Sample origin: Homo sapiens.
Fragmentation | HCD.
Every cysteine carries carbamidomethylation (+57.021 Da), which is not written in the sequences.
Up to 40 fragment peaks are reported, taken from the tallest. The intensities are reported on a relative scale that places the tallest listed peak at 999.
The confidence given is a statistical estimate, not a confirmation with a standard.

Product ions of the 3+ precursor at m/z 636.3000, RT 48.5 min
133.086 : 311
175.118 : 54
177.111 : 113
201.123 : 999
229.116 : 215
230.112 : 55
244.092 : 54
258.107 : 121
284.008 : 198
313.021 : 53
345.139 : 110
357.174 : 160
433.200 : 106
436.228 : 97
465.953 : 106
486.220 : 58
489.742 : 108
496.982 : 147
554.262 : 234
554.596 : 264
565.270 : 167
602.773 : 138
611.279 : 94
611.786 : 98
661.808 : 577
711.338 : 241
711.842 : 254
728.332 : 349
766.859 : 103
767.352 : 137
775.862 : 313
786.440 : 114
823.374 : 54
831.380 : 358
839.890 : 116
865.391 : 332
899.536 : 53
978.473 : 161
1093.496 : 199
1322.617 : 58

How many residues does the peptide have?
Number of residues: 15.

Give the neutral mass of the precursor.
With 1.00728 as the proton mass, (m/z − 1.00728) × 3 = 1905.878 Da.

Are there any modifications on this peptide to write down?
Negative.

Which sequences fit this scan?
DLQEVTQDLHYENFR - 99%

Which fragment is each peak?
* 175.118 = y1 +R
* 436.228 = y3 +NF
* 565.270 = y4 +E
* 728.332 = y5 +Y
* 865.391 = y6 +H
* 433.200 = y6²⁺
* 978.473 = y7 +L
* 489.742 = y7²⁺
* 1093.496 = y8 +D
* 611.279 = y9²⁺ +Q
* 1322.617 = y10 +T
* 661.808 = y10²⁺
* 711.338 = y11²⁺ +V
* 775.862 = y12²⁺ +E
* 839.890 = y13²⁺ +Q
* 229.116 = b2 +DL
* 357.174 = b3 +Q
* 486.220 = b4 +E
* 602.773 = y9-NH3²⁺
* 766.859 = y12-H2O²⁺
* 767.352 = y12-NH3²⁺
* 831.380 = y13-NH3²⁺
* 201.123 = a2
* 230.112 = int(TQ)
* 244.092 = int(QD)
* 258.107 = int(QE)
* 345.139 = int(TQD)
* 711.842 = y11²⁺ 13C

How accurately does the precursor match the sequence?
The calculated value is m/z 636.3025, and the resulting error is -3.9 ppm.